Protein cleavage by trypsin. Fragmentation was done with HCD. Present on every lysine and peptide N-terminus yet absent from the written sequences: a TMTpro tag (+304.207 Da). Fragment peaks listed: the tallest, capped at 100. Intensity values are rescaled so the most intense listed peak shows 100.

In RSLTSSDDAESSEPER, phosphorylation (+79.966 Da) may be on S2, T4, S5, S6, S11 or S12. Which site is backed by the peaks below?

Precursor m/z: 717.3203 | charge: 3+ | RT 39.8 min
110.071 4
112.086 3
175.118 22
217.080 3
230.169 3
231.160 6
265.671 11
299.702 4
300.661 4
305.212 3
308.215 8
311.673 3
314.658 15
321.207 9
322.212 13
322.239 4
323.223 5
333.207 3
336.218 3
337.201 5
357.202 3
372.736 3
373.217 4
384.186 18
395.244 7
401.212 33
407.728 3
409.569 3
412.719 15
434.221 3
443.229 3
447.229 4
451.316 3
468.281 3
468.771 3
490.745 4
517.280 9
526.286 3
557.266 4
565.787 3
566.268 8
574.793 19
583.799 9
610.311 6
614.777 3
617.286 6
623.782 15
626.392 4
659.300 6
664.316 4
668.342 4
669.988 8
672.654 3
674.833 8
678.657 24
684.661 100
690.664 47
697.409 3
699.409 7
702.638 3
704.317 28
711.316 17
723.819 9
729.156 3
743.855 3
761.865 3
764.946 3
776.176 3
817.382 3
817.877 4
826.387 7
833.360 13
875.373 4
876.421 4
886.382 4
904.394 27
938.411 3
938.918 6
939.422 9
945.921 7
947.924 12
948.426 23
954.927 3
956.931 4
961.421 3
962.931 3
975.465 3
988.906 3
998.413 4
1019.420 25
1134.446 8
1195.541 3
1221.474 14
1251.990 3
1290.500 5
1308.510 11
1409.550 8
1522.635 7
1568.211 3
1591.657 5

Site = S2; peptide = RS[Phospho]LTSSDDAESSEPER. S2, not T4, is consistent with b2++ at 314.658, y13+ at 1409.550 and y14+ at 1522.635. Ion evidence (b2++ at 314.658, y12+ at 1308.510 and y13+ at 1409.550) fits S2, not S5. b2++ at 314.658, y11+ at 1221.474 and y12+ at 1308.510 will fit S2 but will not fit S6.

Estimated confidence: 0.99
Ions assigned:
684.661	parent-H3PO4+++
401.212	y3+
704.317	y6+
904.394	y8+
1019.420	y9+
175.118	y1+
574.793	b8-H3PO4++
384.186	y3-NH3+
711.316	parent-H2O+++
623.782	b8++
412.719	b4-H2O++
314.658	b2++
1221.474	y11+
322.212	b3-H3PO4++
833.360	y7+
1308.510	y12+
265.671	b2-H3PO4++
723.819	b10++
939.422	b15-H3PO4++
517.280	b7-H3PO4++
1134.446	y10+
674.833	b10-H3PO4++
1409.550	y13+
566.268	b7++
1522.635	y14+
826.387	b13-H3PO4++
617.286	y5+
659.300	b9++
610.311	b9-H3PO4++
231.160	b1++
1591.657	y15-H3PO4+
1290.500	y12-H2O+
875.373	b13++
886.382	y8-H2O+
557.266	b7-H2O++
614.777	b8-H2O++
372.736	b4-H3PO4++
761.865	b12-H3PO4++
112.086	immonium R-NH3
217.080	int(ES)
305.212	cleaved tag